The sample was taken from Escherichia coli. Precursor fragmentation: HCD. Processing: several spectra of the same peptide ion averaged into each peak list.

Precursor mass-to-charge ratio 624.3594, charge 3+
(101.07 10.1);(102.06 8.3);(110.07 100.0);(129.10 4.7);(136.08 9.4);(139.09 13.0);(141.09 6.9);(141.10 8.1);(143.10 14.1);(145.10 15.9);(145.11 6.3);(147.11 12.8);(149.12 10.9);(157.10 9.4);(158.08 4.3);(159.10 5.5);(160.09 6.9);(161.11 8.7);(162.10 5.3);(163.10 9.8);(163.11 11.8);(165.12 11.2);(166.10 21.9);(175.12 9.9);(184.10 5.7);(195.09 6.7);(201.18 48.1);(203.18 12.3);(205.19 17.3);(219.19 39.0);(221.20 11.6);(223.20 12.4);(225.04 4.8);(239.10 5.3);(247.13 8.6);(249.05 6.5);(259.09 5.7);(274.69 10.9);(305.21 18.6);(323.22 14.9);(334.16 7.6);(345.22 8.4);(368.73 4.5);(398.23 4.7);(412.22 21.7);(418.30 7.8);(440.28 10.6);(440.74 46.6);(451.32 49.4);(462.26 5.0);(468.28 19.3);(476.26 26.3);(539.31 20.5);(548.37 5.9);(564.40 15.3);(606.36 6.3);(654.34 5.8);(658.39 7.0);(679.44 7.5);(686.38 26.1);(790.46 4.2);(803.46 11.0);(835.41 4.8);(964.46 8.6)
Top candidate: [iTRAQ8plex]-YAFHGALQDLK[iTRAQ8plex] - 99%
Mods: an iTRAQ 8-plex tag on the N-terminus and an iTRAQ 8-plex tag on K11
Monoisotopic mass: 1870.0562 Da
Intensity explained: 46%
Bond coverage: 9 of 10
Protein match: Cell division protein FtsX (ftsX, P0AC30)
Organism: Escherichia coli
Order not shown by the fragments: L7-Q8
Annotated peaks:
101.07 → Q immonium
110.07 → H immonium
136.08 → Y immonium
195.09 → int(HG)
305.21 → cleaved tag
412.22 → b4^2
440.28 → a1
440.74 → b5^2
451.32 → y1
468.28 → b1
476.26 → b6^2
539.31 → b2
564.40 → y2
654.34 → b9^2
658.39 → a3
679.44 → y3
686.38 → b3
790.46 → y4-17